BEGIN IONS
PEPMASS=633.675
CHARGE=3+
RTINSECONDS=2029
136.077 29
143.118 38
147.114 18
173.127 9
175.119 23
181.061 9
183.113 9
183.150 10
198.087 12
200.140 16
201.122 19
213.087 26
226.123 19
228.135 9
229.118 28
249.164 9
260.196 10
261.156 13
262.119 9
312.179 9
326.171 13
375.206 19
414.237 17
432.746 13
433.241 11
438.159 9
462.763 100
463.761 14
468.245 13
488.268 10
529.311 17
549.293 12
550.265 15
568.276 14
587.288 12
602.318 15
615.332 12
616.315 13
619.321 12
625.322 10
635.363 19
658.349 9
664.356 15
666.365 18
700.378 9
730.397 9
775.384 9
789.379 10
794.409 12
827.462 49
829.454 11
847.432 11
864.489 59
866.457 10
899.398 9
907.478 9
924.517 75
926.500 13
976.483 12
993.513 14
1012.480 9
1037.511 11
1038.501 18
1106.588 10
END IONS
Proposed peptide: QNPDIPQLEPSDYLK(+14.02)K
How sure: very low
Other possibilities: QNPDIPQLEPSD(+14.02)YLKK [very low]; QNPDIPQLEPSDYLKK(+14.02) [very low]
Precursor neutral mass: 1898.003 Da
Matched peaks for the first candidate: 136.077 (imm(Y)); 147.114 (y1); 326.171 (int. PDI); 375.206 (y6-H2O²⁺); 432.746 (y7²⁺); 438.159 (b4-NH3); 468.245 (int. PQLE); 488.268 (y8-H2O²⁺); 550.265 (b5-H2O); 568.276 (b5); 666.365 (y11²⁺); 775.384 (b7-H2O); 864.489 (y7); 976.483 (y8-NH3); 993.513 (y8); 1106.588 (y9)

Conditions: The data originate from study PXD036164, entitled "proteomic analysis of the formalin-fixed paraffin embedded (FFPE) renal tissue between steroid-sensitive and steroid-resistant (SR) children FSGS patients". Sample from Homo sapiens. Recorded for this sample: material: kidney biopsy, formalin-fixed paraffin-embedded; clinical group: focal segmental glomerulosclerosis (children). Digestion: trypsin. Instrument and fragmentation method: Q Exactive HF, HCD.